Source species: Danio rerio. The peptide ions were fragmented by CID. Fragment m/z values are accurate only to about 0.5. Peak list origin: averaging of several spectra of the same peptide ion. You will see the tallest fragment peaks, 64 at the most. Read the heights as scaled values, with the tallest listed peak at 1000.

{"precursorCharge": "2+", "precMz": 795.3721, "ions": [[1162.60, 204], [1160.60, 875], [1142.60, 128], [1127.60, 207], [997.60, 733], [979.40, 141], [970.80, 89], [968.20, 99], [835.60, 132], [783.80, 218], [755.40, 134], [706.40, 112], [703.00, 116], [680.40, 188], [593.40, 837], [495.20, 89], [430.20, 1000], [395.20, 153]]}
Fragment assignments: y4+ 430.20, y5+ +Y 593.40, y6+ +L 706.40, y7+ +E 835.60, y9+ +YE 1127.60, b6+ 755.40, b8+ +EL 997.60, b9+ +Y 1160.60, b8-H2O+ 979.40, b9-H2O+ 1142.60
ID: GEIYYEELYPEGK (90%)
PTMs: none